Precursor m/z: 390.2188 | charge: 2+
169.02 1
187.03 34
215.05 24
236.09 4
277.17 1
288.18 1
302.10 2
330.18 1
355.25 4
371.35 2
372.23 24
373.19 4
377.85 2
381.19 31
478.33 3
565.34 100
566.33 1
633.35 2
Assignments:
mz,ion
565.34,y5
187.03,a2
381.19,precursor-H2O++
215.05,b2
373.19,b4
355.25,b4-H2O
478.33,y4
302.10,b3
633.35,b6
566.33,y5 M+1
Proposed peptide: DVSAFLK
How sure: 0.98
Also possible: none close
Modifications: none
Elemental formula: C36H58N8O11
Calculated mass: 778.4225 Da
Precursor mass error: +0.7 ppm
Explained intensity: 84%
Cleavages seen: 4 of 6

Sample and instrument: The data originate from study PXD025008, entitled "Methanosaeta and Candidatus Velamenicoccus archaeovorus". Sample details: run type: fraction series; organism: Methanosaeta and Candidatus Velamenicoccus archaeovorus (enrichment culture); material: cells; medium: methanogenic medium with limonene as carbon source; extract: 10 000 S pellet (10kS cells); fraction: gel slice 01. Protein digestion was performed with trypsin. Fragmentation was carried out by CID, with LTQ Orbitrap Velos as the instrument. Expect fragment mass errors of up to 0.5 m/z.